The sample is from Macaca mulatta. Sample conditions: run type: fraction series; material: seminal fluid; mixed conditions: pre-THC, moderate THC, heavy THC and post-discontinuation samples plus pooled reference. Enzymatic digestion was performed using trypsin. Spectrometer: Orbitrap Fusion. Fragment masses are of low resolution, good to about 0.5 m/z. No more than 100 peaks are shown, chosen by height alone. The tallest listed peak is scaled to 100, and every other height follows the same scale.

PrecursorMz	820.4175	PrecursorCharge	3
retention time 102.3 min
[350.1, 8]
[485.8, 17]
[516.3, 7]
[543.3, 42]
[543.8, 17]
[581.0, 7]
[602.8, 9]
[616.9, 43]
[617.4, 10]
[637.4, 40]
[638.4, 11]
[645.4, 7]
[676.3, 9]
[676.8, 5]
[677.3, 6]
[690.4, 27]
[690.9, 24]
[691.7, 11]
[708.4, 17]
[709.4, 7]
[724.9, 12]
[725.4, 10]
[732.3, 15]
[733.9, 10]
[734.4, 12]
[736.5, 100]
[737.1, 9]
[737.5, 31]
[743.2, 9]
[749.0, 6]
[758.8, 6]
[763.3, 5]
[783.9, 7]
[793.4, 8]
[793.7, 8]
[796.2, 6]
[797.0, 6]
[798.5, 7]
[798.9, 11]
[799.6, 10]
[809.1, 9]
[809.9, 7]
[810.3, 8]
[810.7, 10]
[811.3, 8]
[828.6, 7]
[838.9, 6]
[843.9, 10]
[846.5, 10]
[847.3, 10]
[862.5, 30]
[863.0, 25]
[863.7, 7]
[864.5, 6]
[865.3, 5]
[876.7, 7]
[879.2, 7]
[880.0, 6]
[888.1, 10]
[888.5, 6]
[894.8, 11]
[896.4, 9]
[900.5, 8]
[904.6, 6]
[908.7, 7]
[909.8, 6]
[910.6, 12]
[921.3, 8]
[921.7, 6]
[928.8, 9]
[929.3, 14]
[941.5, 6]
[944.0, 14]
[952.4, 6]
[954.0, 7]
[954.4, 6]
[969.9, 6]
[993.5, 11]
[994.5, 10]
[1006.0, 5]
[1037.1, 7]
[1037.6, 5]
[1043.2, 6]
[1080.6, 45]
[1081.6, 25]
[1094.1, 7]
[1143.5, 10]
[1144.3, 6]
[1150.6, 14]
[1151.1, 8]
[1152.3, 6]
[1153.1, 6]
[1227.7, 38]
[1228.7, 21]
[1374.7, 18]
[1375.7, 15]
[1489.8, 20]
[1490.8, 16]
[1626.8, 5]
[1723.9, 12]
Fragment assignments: 516.3 is y4+, 645.4 is y5+ +E, 732.3 is y6+ +S, 846.5 is y7+ +N, 993.5 is y8+ +F, 1080.6 is y9+ +S, 1227.7 is y10+ +F, 1374.7 is y11+ +F, 1489.8 is y12+ +D, 1626.8 is y13+ +H, 1723.9 is y14+ +P, 862.5 is y14++, 637.4 is b3+ +(tmtpro)-AFN, 736.5 is b4+ +V, 485.8 is b6++ +PH, 616.9 is b8++ +DF, 690.4 is b9++ +F, 733.9 is b10++ +S, 1037.1 is b15++, 1143.5 is b17++ +IV, 724.9 is b10-H2O++, 798.5 is b11-H2O++, 543.3 is y13+++ or b7++, 638.4 is b3+ iso1, 1081.6 is y9+ iso1, 1228.7 is y10+ iso1, 1375.7 is y11+ iso1, 1490.8 is y12+ iso1
Best candidate: (tmtpro)-AFNVPHDFFSFNSEEIVR - almost certain, 99%
Theoretical neutral mass: 2458.2242 Da | Intensity explained: 49% | Backbone bonds with an ion: 14 of 17 | Organism: Macaca mulatta | Observed mass: 2458.231 Da | Order taken from the database: A1-N3, I16-V17